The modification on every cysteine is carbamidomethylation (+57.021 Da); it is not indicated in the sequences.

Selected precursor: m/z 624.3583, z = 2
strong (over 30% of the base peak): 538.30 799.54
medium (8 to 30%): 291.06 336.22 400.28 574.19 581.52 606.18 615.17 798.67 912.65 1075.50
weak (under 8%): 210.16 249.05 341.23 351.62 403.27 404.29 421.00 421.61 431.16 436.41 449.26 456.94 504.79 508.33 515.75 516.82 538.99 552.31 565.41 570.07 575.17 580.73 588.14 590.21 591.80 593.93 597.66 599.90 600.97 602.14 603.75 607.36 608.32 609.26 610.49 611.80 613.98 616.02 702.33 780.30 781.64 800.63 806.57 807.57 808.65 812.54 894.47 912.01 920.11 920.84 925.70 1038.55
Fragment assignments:
- 210.16: y2 +GK(+6.02)
- 436.41: y4 +LL
- 565.41: y5 +E
- 799.54: y7 +PH
- 400.28: y7++
- 912.65: y8 +L
- 1075.50: y9 +Y
- 538.30: y9++
- 574.19: y10++ +A
- 336.22: b3 +TAY
- 449.26: b4 +L
- 812.54: b7 +PHE
- 1038.55: b9 +LL
- 781.64: y7-H2O
- 615.17: prec-H2O++
- 800.63: y7 13C
Proposed peptide: TAYLPHELLGK(+6.02), probability 0.99
PTMs: a heavy SILAC label on K11
Elemental formula: C52[13C]6H92N14O16
Calculated mass: 1246.7017 Da
Precursor mass error: +0.3 ppm
Intensity explained: 64%
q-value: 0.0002
Species: Mus musculus
Order taken from the database: P5-H6, G10-K11

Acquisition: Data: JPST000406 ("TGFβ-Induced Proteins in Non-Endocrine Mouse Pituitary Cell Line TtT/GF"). The material is from Mus musculus. The study asks which proteins are induced by TGFβ in the mouse pituitary cell line TtT/GF, which has folliculostellate and pericyte-like properties. SILAC was used: vehicle-treated cells in light medium were mixed with heavy-labelled cells treated with TGFβ or with the TGFβ receptor I inhibitor SB431542, in three experiments, with fractionated samples measured twice. TtT/GF cells SILAC-labelled (light Arg/Lys vs 13C6 Arg/Lys); vehicle (light) mixed with TGFβ or SB431542 (heavy) samples; proteins fractionated into about 24 fractions; LC-MS/MS on LTQ Orbitrap. Experimental condition: strain: TtT/GF; material: cultured cells; silac mix: vehicle (light) and TGFβ (heavy); fraction: fraction 14. The protease here was trypsin. The instrument was LTQ Orbitrap. Low-resolution MS/MS; allow 0.5 m/z on fragment masses.